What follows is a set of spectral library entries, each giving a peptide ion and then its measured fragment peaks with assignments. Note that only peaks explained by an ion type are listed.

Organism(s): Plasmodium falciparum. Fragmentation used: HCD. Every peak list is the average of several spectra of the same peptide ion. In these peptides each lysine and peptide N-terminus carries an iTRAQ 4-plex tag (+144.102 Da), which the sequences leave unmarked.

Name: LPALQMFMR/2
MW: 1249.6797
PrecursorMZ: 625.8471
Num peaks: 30
141.1022 5 internal PA-CO
145.1079 9 intact tag
158.0915 2 y1-NH3
169.0971 9 internal PA
175.1183 2 y1
230.1973 2 a1
242.1495 2 internal LQ
258.1933 3 b1
282.1810 4 internal PAL
306.1586 2 y2
407.1742 2 internal QMF
410.2384 4 internal PALQ
426.2832 6 b3
436.2004 2 y3-NH3
453.2270 4 y3
497.2537 5 y8^2
511.3711 1 a4
539.3694 3 b4
541.2796 4 internal PALQM
567.2414 2 y4-NH3
584.2681 11 y4
667.4265 5 b5
688.3485 3 internal PALQMF
695.3013 3 y5-NH3
712.3266 12 y5
798.4653 2 b6
825.4102 14 y6
896.4472 12 y7
976.4732 4 y8-NH3
993.5000 100 y8
Posterior probability: 0.99

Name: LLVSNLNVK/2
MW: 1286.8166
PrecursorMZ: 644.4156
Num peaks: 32
145.1089 89 intact tag
200.1403 4 internal NL-CO
202.0830 7 internal SN
228.1353 8 internal NL
230.1990 25 a1
258.1943 56 b1
291.2162 100 y1
315.1678 5 internal SNL
343.2841 5 a2
371.2792 48 b2
390.2853 35 y2
429.2118 5 internal SNLN
442.3531 13 a3
470.3483 31 b3
487.3025 5 y3-NH3
504.3290 30 y3
539.3702 8 b4-H2O
557.3811 7 b4
617.4139 14 y4
635.4121 4 parent-H2O^2
635.9070 11 parent-NH3^2
653.4142 5 b5-H2O
671.4246 11 b5
731.4577 13 y5
784.5096 7 b6
801.4651 7 y6-NH3
818.4896 48 y6
898.5530 6 b7
900.5360 4 y7-NH3
917.5593 25 y7
1013.6183 4 y8-NH3
1030.6433 22 y8
Posterior probability: 0.99

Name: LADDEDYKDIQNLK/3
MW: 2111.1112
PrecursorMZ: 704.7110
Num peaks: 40
136.0759 12 imm(Y)
145.1083 45 intact tag
258.1932 13 b1
291.2148 64 y1
329.2311 5 b2
388.2329 4 internal KD
404.2994 30 y2
444.2579 46 b3
501.3168 7 y3-NH3
518.3428 24 y3
551.2955 12 internal DYK
559.2850 40 b4
573.8578 11 y7^2
619.8111 10 b8^2
628.3901 5 y4-H2O
629.3749 15 y4-NH3
646.4007 15 y4
646.8793 8 y8-NH3^2
647.3890 6 y8-NH3^2+i
655.3905 100 y8^2
666.3236 3 internal DYKD
677.3252 38 b9^2
688.3280 9 b5
698.7084 8 parent-H2O^3
699.0397 11 parent-NH3^3
712.9031 8 y9^2
733.8672 5 b10^2
759.4853 22 y5
768.4218 5 y10-H2O^2
777.4258 19 y10^2
797.8968 6 b11^2
803.3542 35 b6
826.4296 4 y11-NH3^2
834.9388 20 y11^2
854.9183 6 b12^2
857.4915 3 y6-NH3
874.5128 15 y6
892.4546 8 y12^2
919.4627 4 y13-NH3^2
927.9716 19 y13^2
Posterior probability: 0.99

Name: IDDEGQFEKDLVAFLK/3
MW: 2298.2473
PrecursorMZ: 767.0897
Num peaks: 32
145.1094 47 intact tag
230.1987 9 a1
258.1935 8 b1
291.2150 100 y1
373.2208 20 b2
388.2320 6 internal KD
402.2471 6 internal EK
404.2993 45 y2
488.2476 53 b3
517.2747 4 internal EKD
551.3680 31 y3
611.3949 15 y8^2
617.2906 15 b4
622.4052 46 y4
664.3430 5 internal FEKD
674.3124 7 b5
675.8433 9 b9^2
675.9160 4 y9^2
721.4739 17 y5
733.3566 49 b10^2
749.4518 8 y10^2
774.3762 4 a6
789.8988 21 b11^2
802.3708 12 b6
834.5577 14 y6
839.4334 12 b12^2
841.9907 9 y12^2
874.9525 9 b13^2
906.5115 10 y13^2
949.5855 7 y7
964.0247 5 y14^2
1021.5383 7 y15^2
Posterior probability: 0.99

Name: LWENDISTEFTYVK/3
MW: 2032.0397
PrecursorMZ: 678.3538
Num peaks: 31
102.0554 14 imm(E)
136.0762 73 imm(Y)
145.1088 27 intact tag
159.0923 24 imm(W)
183.1135 4 internal IS-H2O
201.1242 8 internal IS
203.1035 5 internal TE-CO
213.0880 5 internal TE-H2O
221.1295 5 internal FT-CO
229.1194 4 internal DI
230.0782 6 internal ND
230.1987 8 a1
231.0985 7 internal TE
231.1138 7 internal FT-H2O
237.1243 8 internal TY-CO
249.1244 8 internal FT
258.1946 18 b1
263.1402 6 internal YV
265.1195 5 internal TY
291.2161 100 y1
390.2854 50 y2
444.2761 6 b2
553.3497 31 y3
573.3184 15 b3
654.3982 27 y4
687.3626 10 b4
801.4669 16 y5
802.3895 74 b5
915.4743 13 b6
984.4961 7 b7-H2O
1002.5071 4 b7
Posterior probability: 0.99